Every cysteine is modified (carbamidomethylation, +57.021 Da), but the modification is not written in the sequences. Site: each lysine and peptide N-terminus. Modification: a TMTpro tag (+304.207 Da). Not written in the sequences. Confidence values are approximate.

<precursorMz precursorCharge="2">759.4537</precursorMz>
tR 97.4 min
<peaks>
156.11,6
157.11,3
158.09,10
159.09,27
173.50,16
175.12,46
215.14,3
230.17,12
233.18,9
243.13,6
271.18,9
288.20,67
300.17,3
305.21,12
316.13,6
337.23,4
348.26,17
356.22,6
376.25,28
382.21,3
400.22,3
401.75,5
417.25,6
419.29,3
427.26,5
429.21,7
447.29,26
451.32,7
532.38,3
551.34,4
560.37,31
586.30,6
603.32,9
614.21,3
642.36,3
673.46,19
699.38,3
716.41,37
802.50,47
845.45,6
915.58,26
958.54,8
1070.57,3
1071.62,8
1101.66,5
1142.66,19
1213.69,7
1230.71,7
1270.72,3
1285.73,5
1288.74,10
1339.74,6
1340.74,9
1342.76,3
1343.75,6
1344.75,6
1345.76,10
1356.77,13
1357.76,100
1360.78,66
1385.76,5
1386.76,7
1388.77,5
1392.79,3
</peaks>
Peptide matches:
1) AALLELWELR (confident)
Chemical formula: C65[13C]7H117N15[15N]2O18; Mass error: -0.6 ppm; Intensity explained: 61%; Cleavages seen: 9 of 9; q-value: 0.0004; Measured neutral mass: 1516.893 Da; Residues whose order the peaks leave open: none
Peaks accounted for:
y1 175.12
y2 288.20
y3 417.25
y4 603.32
y5 716.41
y6 845.45
y7 958.54
y8 1071.62
y9 1142.66
b1 376.25
b2 447.29
b3 560.37
b4 673.46
b5 802.50
b6 915.58
b7 1101.66
b8 1230.71
y1-H2O 157.11
y1-NH3 158.09
y2-NH3 271.18
y3-NH3 400.22
y4-NH3 586.30
y5-NH3 699.38
a1 348.26
a2 419.29
a3 532.38
internal LE-CO 215.14
internal LE 243.13
internal LW 300.17
internal WE 316.13
internal LLE 356.22
internal ALLE 427.26
internal ELW 429.21
imm W 159.09
whole tag 305.21

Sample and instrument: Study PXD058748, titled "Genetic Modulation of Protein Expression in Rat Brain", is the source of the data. Species of origin: Rattus norvegicus. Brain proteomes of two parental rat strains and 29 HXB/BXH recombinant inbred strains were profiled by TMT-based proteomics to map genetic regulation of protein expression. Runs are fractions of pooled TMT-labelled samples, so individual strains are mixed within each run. Conditions of this sample: material: whole brain. The digestion used trypsin. Measured on Orbitrap Fusion (HCD).